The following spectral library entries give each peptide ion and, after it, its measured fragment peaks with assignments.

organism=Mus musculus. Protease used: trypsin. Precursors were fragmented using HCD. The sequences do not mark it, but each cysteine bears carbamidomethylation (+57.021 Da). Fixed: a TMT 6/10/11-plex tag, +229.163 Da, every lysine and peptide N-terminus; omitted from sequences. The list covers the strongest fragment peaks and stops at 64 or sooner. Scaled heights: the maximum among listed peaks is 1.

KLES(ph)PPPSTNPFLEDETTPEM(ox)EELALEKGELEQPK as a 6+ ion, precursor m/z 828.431
<pre>
102.056,0.184 imm E
110.072,0.089
120.081,0.127 imm F
167.082,0.099 PS-H2O internal
185.093,0.161 PS internal
195.077,0.094
199.108,0.131 TP internal
213.088,0.078
215.140,0.079 LE-CO internal
217.134,0.322 PF-CO internal
220.312,0.068
227.067,0.092 ED-H2O internal
227.103,0.210 PE internal
230.171,0.573 intact tag
237.168,0.074 y2²⁺
243.135,0.146 LE internal
245.077,0.130 ED internal
245.129,0.174 PF internal
259.076,0.068 EM(ox)-H2O internal
277.086,0.100 EM(ox) internal
323.217,0.099
328.115,0.074
374.139,0.264 PEM(ox) internal
376.277,0.292 y1
406.129,0.071 EM(ox)E internal
449.793,0.442 b4-H3PO4²⁺
473.330,1.000 y2
476.325,0.236
484.323,0.137
497.236,0.090 PPSTN internal
498.319,0.427 b5-H3PO4²⁺
503.183,0.113 PEM(ox)E internal
546.845,0.147 b6-H3PO4²⁺
584.363,0.086 y3-NH3
587.430,0.070 b1
594.292,0.166 PPPSTN internal
595.836,0.176 b6²⁺
601.387,0.115 y3
629.883,0.092
632.226,0.134 PEM(ox)EE internal
678.869,0.123 b8-H2O²⁺
680.407,0.136
693.923,0.168 y8²⁺
720.391,0.220
729.395,0.141 b9-H2O²⁺
730.437,0.129 y4
732.436,0.078
737.429,0.131
746.434,0.501 b10-H3PO4²⁺
758.447,0.158 y9²⁺
786.407,0.214
786.920,0.217
794.920,0.074
795.421,0.679 b10²⁺
814.987,0.221 y10²⁺
843.515,0.072 y5
850.506,0.265 y11²⁺
898.579,0.635 b4-H3PO4
907.047,0.168 y12²⁺
914.515,0.068
971.572,0.111 y13²⁺
1029.580,0.111 y7
1036.090,0.075 y14²⁺
1190.657,0.102 b6
</pre>
Posterior probability: 0.99

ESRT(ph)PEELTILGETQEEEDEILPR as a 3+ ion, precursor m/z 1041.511
<pre>
102.056,0.257 imm E
112.088,0.176 imm R-NH3
136.076,0.161
138.055,0.968
144.066,0.201
168.066,0.373
175.119,0.357 y1
186.077,0.209
204.087,0.524
215.140,0.187 LT internal
227.103,0.149 PE internal
230.114,0.222 TQ internal
230.171,0.538 intact tag
255.146,0.477 y2-NH3
272.172,0.813 y2
274.093,0.245
301.677,0.189 b3²⁺
338.204,0.271
343.196,0.960 b4-H3PO4²⁺
356.146,0.239 PEE internal
378.186,0.178
385.257,0.267 y3
392.185,0.434 b4²⁺
442.247,0.160
491.235,0.209
498.341,0.389 y4
505.233,0.173 b6²⁺
506.769,0.224
520.766,0.367 b7-H3PO4²⁺
529.771,0.301
560.324,0.159
569.754,0.488 b7²⁺
605.816,0.231
612.298,0.167
618.827,0.499
626.297,0.199 b8²⁺
627.384,0.893 y5
627.832,0.762 b9-H3PO4²⁺
667.815,0.732 b9-H2O²⁺
670.375,0.160
670.878,0.186
684.376,0.435 b10-H3PO4²⁺
685.385,1.000 b4-H3PO4
693.379,0.168
724.354,0.162 b10-H2O²⁺
741.416,0.160
742.411,0.247 y6
749.920,0.204
769.426,0.223 b12-H3PO4²⁺
834.451,0.156
871.454,0.247 y7
1000.499,0.338 y8
1009.181,0.354
1015.185,0.261
1129.543,0.348 y9
1257.594,0.165 y10
1358.639,0.330 y11
1434.704,0.205
1487.681,0.168 y12
1544.712,0.788 y13
1657.792,0.299 y14
1658.798,0.497 y14 13C
1872.923,0.155
2341.134,0.145
</pre>
Posterior probability: 0.98